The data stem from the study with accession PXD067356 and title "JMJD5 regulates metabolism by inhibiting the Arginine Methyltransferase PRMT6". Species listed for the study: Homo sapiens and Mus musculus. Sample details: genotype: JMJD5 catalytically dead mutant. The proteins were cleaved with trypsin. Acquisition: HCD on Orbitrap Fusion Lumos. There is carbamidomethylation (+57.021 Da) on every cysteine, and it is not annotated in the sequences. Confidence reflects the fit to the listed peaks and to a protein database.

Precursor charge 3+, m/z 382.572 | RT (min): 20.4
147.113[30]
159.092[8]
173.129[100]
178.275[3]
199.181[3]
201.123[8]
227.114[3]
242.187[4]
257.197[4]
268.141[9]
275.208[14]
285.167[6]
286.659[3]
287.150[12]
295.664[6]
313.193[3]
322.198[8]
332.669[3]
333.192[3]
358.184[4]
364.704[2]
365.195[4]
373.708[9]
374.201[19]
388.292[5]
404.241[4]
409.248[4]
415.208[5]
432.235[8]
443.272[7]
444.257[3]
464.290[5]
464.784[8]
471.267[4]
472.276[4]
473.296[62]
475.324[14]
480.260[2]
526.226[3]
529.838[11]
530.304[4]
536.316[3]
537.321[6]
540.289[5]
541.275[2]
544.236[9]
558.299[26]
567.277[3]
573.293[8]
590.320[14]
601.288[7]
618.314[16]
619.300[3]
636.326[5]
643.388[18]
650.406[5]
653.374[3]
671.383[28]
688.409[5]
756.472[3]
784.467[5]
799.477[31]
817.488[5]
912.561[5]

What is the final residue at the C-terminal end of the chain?
K (lysine).

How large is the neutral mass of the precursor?
M = (m/z − 1.00728) × 3 = 1144.694 Da.

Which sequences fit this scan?
1) SLSRNISLKK [very high, 99%]

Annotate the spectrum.
m/z 147.113: y1
m/z 275.208: y2
m/z 388.292: y3
m/z 475.324: y4
m/z 473.296: y8++
m/z 529.838: y9++
m/z 201.123: b2
m/z 444.257: b4
m/z 558.299: b5
m/z 671.383: b6
m/z 257.197: y2-H2O
m/z 464.290: y8-H2O++
m/z 464.784: y8-NH3++
m/z 540.289: b5-H2O
m/z 541.275: b5-NH3
m/z 653.374: b6-H2O
m/z 173.129: a2
m/z 530.304: a5
m/z 643.388: a6
m/z 242.187: int LK
m/z 358.184: int SRN
m/z 471.267: int LSRN

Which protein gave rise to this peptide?
NHS-like protein 1 (NHSL1, Q5SYE7, Homo sapiens), residues 662 to 671.

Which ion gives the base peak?
The ion a2 gives the peak at m/z 173.129; it corresponds to the first 2 residues (SL), charge 1+, minus CO.